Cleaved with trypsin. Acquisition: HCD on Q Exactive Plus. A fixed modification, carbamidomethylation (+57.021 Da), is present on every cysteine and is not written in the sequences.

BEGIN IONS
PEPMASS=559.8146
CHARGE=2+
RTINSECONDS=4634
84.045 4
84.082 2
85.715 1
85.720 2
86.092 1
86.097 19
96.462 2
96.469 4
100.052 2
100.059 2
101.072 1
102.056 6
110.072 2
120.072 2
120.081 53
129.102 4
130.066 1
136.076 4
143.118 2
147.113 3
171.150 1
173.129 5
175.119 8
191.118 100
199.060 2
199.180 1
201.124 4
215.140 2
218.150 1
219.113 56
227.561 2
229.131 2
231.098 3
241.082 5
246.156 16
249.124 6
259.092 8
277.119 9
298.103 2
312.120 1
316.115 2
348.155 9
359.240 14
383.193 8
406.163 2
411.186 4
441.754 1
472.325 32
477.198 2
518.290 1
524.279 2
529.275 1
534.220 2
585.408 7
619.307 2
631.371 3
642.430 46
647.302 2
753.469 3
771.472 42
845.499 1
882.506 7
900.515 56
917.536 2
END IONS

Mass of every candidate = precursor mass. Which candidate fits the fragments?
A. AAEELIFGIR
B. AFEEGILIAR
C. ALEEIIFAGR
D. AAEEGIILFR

Option B. The counts of b and y ions that match are 1 for A, 13 for B, 1 for C and 1 for D.

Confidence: almost certain
Explained peaks: 84.045: Imm-E-H2O, 86.097: Imm-L/I, 102.056: Imm-E, 120.081: Imm-F, 175.119: y1+, 191.118: a2+, 219.113: b2+, 229.131: y2-NH3+, 231.098: int(EE-CO), 241.082: int(EE-H2O), 246.156: y2+, 249.124: int(FE-CO), 259.092: int(EE), 277.119: int(FE), 298.103: int(EEG-H2O), 316.115: int(EEG), 348.155: b3+, 359.240: y3+, 406.163: int(FEE), 441.754: y8-H2O++, 472.325: y4+, 477.198: b4+, 534.220: b5+, 585.408: y5+, 619.307: a6+, 642.430: y6+, 647.302: b6+, 753.469: y7-H2O+, 771.472: y7+, 882.506: y8-H2O+, 900.515: y8+